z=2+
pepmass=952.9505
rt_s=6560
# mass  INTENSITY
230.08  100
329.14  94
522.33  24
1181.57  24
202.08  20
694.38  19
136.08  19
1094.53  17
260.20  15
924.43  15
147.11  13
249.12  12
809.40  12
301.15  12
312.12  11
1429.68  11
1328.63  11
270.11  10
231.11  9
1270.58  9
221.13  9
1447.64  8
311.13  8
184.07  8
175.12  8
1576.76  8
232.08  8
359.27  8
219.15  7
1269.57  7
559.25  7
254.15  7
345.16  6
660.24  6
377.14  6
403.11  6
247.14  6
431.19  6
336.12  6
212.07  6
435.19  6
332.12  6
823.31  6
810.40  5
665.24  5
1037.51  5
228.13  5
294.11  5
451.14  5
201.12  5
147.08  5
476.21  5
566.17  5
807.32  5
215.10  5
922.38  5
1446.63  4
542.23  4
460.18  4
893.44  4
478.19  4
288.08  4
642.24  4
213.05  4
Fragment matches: 147.11 y1 | 260.20 y2 | 359.27 y3 | 522.33 y4 | 694.38 y6 | 809.40 y7 | 924.43 y8 | 1037.51 y9 | 1094.53 y10 | 1181.57 y11 | 1328.63 y12 | 1429.68 y13 | 1576.76 y14 | 230.08 b2 | 329.14 b3 | 476.21 b4 | 212.07 b2-H2O | 213.05 b2-NH3 | 311.13 b3-H2O | 312.12 b3-NH3 | 559.25 b5-H2O | 202.08 a2 | 301.15 a3 | 215.10 internal DV | 219.15 internal VF-CO | 221.13 internal FT-CO | 231.11 internal FT-H2O | 247.14 internal VF | 249.12 internal FT | 288.08 internal DDG | 336.12 internal GDY | 403.11 internal DDGD | 435.19 internal GDYV | 451.14 internal DGDY | 136.08 imm Y
Peptide call: NDVFTFSGLDDGDYVLK (0.99)
Modified residues: none | Formula: C86H125N19O30 | Theoretical neutral mass: 1903.8840 Da | Mass error: +1.3 ppm | Explained intensity: 76% | Backbone bonds with an ion: 14 of 16 | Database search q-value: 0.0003 | Observed mass: 1903.886 Da

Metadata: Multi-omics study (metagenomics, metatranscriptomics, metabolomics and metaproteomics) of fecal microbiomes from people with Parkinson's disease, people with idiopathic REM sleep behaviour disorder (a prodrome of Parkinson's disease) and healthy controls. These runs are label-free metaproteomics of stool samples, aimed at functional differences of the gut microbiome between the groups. Sample details: organism: human gut metagenome; material: feces. Proteins were subjected to digestion with trypsin. Acquisition was done on Q Exactive HF.